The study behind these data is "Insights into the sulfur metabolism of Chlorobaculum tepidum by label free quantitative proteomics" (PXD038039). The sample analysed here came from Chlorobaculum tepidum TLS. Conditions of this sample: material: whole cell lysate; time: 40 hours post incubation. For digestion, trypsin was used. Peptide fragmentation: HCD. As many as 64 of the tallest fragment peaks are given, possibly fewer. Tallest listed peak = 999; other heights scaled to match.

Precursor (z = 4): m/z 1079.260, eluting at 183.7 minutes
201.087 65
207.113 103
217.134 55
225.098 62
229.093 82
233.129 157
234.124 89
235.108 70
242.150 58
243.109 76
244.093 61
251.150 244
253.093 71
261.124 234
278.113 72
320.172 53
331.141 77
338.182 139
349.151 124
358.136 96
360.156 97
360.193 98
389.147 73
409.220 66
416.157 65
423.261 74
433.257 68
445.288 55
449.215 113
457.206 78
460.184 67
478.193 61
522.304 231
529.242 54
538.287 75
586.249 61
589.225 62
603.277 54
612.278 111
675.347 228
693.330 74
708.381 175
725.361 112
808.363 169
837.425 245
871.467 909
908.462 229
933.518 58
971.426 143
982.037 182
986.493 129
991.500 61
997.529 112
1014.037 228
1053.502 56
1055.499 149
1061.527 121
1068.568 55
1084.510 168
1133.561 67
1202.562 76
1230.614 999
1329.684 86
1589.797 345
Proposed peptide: IHSLAWEAM[Oxidation]FNSFLQNYAEVNNEPYVPFDPVHDYLK [fairly confident]
Mods: oxidation on M9
Chemical formula: C201H281N47O58S
Calculated monoisotopic mass: 4313.0204 Da
Intensity explained: 79%
Bonds covered: 17 of 35
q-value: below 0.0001
Source protein: Hydrolase, haloacid dehalogenase-like family (CT1315, Q8KCU5)
Location: 22-57
Fragment matches: y3+ 423.261 | y4+ 538.287 | y5+ 675.347 | y7+ 871.467 | y8+ 986.493 | y9+ 1133.561 | y10+ 1230.614 | y11+ 1329.684 | y13+ 1589.797 | b2+ 251.150 | b3+ 338.182 | b5+ 522.304 | b6+ 708.381 | b7+ 837.425 | b8+ 908.462 | b9+ 1055.499 | b10+ 1202.562 | b3-H2O+ 320.172 | b4-H2O+ 433.257 | b4-H2O++ 217.134 | b9-CH4SO+ 991.500 | EA internal 201.087 | SF-CO internal 207.113 | HS internal 225.098 | NN internal 229.093 | PY-CO internal 233.129 | SF internal 235.108 | LQ internal 242.150 | QN internal 243.109 | NE internal 244.093 | HD internal 253.093 | PY internal 261.124 | NY internal 278.113 | FNS-H2O internal 331.141 | FNS internal 349.151 | NNE internal 358.136 | PFD internal 360.156 | PYV internal 360.193 | HSLA internal 409.220 | HDY internal 416.157 | DPVH internal 449.215 | EVNN internal 457.206 | NYAE internal 478.193 | HDYL internal 529.242 | PVHDY internal 612.278 | PVHDYL internal 725.361